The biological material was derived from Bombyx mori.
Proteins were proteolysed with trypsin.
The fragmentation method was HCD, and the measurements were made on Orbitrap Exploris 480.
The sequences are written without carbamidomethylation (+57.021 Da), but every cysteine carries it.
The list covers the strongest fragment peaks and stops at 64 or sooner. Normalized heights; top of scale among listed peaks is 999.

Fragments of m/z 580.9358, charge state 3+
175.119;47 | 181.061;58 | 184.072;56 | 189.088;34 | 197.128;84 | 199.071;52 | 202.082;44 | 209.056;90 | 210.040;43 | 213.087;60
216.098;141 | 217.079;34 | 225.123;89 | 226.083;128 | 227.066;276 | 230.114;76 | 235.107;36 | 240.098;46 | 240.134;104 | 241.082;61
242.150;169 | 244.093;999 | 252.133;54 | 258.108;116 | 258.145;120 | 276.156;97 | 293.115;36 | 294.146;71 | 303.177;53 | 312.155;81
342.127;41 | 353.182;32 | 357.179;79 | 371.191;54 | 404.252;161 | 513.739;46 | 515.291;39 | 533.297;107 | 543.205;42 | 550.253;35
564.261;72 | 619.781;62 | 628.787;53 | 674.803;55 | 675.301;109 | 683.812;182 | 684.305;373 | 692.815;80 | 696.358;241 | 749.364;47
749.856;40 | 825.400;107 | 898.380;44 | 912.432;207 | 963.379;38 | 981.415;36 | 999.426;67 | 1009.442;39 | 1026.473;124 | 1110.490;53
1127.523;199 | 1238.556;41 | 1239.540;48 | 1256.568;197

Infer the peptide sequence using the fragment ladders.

Precursor m/z 580.9358 at 3+ works out to 1739.786 Da neutral mass.

y series | from C-terminus | start H2O + H+ (19.018):
y2 276.156: +257.138 = a gap that may be E + K, or R + T (this step gives no order)
y3 404.252: +128.096 = K
y4 533.297: +129.045 = E
y5 696.358: +163.061 = Y
y6 825.400: +129.042 = E
y7 912.432: +87.032 = S
y8 1026.473: +114.041 = N
y9 1127.523: +101.050 = T
y10 1256.568: +129.045 = E
The gap from the last y ion to the whole peptide (MH+) is 484.22, which corresponds to a gap, not read here

b ladder, read from the N-terminal end, beginning with a proton (1.007):
b2 244.093: +243.086 = a gap that may be D + Q, or E + N, or G + W (this step gives no order)
b3 357.179: +113.086 = L/I

From b 357.179, y 1256.568 and the neutral mass: 128.05 = Q

These steps get as far as [gap 243.086]LQETNSEYEK[gap 257.138], leaving the gaps open. L is written for L/I.

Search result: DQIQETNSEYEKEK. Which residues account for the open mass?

DQ weighs 243.086, for the gap of 243.086.
EK weighs 257.138, for the gap of 257.138.
Total: 1739.785 Da calculated, 1739.786 Da from the precursor.

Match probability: 99%
Explained peaks:
276.156	y2
404.252	y3
533.297	y4
696.358	y5
825.400	y6
912.432	y7
1026.473	y8
513.739	y8++
1127.523	y9
564.261	y9++
1256.568	y10
628.787	y10++
692.815	y11++
749.364	y12++
244.093	b2
357.179	b3
258.145	y2-H2O
515.291	y4-H2O
1009.442	y8-NH3
1110.490	y9-NH3
1238.556	y10-H2O
1239.540	y10-NH3
619.781	y10-H2O++
683.812	y11-H2O++
684.305	y11-NH3++
226.083	b2-H2O
227.066	b2-NH3
898.380	b8-H2O
216.098	a2
184.072	int(NS-H2O)
202.082	int(NS)
230.114	int(QE-CO)
240.098	int(QE-H2O)
242.150	int(QI)
258.108	int(QE)
293.115	int(EY)
353.182	int(IQE-H2O)
371.191	int(IQE)
550.253	int(EYEK)